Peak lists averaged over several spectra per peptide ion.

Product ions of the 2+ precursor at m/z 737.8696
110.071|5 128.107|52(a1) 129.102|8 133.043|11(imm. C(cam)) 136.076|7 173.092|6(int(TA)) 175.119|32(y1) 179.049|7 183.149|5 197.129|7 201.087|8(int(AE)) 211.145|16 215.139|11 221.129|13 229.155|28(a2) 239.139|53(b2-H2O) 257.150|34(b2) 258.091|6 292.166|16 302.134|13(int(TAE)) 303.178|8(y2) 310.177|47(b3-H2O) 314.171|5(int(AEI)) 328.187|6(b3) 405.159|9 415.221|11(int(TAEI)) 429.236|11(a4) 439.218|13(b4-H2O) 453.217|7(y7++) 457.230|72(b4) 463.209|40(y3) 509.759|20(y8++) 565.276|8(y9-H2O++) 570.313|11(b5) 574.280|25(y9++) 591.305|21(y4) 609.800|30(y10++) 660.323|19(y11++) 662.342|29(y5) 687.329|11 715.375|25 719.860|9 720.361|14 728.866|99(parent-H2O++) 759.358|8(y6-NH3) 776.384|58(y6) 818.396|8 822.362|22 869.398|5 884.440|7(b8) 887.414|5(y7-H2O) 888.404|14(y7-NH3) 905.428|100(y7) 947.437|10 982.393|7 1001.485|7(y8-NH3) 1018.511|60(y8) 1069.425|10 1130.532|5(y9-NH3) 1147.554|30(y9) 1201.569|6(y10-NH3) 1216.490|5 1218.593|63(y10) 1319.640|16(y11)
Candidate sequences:
* [Acetyl]-LTAEIENAKC[Carbamidomethyl]QR (0.99)
Modifications: acetylation on the N-terminus and carbamidomethylation on C10; Calculated monoisotopic mass: 1473.7246 Da; Backbone bonds with an ion: 11 of 11

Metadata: Taxonomy: Homo sapiens. Fragmentation: HCD.